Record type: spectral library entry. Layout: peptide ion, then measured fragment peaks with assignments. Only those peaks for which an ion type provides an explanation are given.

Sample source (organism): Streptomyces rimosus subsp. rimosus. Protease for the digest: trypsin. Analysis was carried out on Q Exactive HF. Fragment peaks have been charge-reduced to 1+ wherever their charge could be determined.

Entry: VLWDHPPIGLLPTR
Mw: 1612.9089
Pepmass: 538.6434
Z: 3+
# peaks
112.087  2.7 "imm. R-NH3"
158.092  3.9 "y1-NH3"
159.092  7.1 "imm. W"
171.113  3.6 "int(IG)"
175.119  32.3 "y1"
183.150  8.5 "int(PI-CO)"
185.165  34.2 "a2"
211.144  12.0 "int(PI)"
213.160  11.7 "b2"
225.099  11.5 "int(DH-CO)"
235.119  3.9 "int(HP)"
253.093  6.0 "int(DH)"
324.229  3.2 "int(LLP)"
326.170  6.9 "b5++"
356.194  3.4 "y3-NH3"
373.220  14.9 "y3"
439.174  13.8 "int(WDH)"
486.303  3.3 "y4"
550.834  4.2 "y10++"
656.410  17.0 "y6"
701.390  7.0 "y12++"
757.928  2.8 "y13++"
769.491  3.6 "y7"
866.548  22.0 "y8"
963.603  100.0 "y9"
1082.650  6.2 "y10-H2O"
Probability correct: 99%